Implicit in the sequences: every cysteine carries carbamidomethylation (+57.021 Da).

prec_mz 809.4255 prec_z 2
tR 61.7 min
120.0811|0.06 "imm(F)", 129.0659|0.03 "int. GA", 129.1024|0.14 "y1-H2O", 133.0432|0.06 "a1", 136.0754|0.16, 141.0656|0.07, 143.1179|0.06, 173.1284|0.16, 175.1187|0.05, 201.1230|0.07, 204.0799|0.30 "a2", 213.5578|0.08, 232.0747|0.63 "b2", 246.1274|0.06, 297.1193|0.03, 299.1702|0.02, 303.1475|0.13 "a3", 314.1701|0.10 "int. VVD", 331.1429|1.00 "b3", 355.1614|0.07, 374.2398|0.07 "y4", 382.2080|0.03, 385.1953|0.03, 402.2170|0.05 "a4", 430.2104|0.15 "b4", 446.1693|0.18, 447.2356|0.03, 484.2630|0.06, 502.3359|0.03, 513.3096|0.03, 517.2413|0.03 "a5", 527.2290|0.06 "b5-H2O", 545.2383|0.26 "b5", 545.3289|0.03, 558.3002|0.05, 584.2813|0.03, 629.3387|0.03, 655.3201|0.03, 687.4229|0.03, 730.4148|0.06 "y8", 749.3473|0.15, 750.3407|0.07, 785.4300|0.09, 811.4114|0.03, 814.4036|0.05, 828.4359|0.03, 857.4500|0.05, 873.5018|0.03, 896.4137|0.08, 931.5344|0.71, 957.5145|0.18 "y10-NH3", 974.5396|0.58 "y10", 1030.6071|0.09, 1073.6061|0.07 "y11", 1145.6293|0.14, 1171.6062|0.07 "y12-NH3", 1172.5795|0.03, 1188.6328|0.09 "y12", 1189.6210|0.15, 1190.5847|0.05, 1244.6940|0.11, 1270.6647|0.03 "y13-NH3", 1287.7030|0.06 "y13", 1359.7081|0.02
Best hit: CAVVDVPFGGAK(+43.01)AGVK [0.35]
Measured neutral mass: 1616.836 Da

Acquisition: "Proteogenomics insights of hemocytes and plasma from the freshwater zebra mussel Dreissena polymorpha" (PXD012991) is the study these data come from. The sample was prepared from Dreissena polymorpha. Protease used: trypsin. Data were collected on Q Exactive.